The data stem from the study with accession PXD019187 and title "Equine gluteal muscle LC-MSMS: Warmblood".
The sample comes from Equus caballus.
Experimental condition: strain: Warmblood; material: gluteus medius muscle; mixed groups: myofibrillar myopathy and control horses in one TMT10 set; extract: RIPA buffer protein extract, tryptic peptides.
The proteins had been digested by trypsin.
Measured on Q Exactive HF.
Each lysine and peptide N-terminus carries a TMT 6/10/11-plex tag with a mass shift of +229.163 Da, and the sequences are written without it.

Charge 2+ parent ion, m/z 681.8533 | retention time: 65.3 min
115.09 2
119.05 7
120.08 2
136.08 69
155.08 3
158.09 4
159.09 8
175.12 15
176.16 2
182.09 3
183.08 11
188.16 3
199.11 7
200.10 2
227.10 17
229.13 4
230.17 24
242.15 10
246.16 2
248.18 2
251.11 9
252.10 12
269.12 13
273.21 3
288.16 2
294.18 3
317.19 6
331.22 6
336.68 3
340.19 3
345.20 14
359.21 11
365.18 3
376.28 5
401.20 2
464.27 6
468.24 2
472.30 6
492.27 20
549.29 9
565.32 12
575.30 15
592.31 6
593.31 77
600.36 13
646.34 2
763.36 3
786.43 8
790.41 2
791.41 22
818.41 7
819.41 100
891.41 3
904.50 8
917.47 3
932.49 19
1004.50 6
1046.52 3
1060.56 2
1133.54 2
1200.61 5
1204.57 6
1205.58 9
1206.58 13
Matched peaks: 175.12 y(1) +R, 246.16 y(2) +A, 317.19 y(3) +A, 763.36 y(6) +WME, 891.41 y(7) +Q, 1004.50 y(8) +L, 359.21 b(1) +E, 472.30 b(2) +L, 600.36 b(3) +Q, 786.43 b(4) +W, 917.47 b(5) +M, 1046.52 b(6) +E, 158.09 y(1)-17, 229.13 y(2)-17, 331.22 a(1), 159.09 imm W, 230.17 whole tag
First choice: ELQWMEAAR (prob. 90%)
Theoretical neutral mass: 1361.6965 Da
Matched intensity: 18%
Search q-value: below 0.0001
From protein: Anion exchange protein (SLC4A1, Q2Z1P9)
Species: Equus caballus
Neutral mass: 1361.692 Da
Order not shown by the fragments: none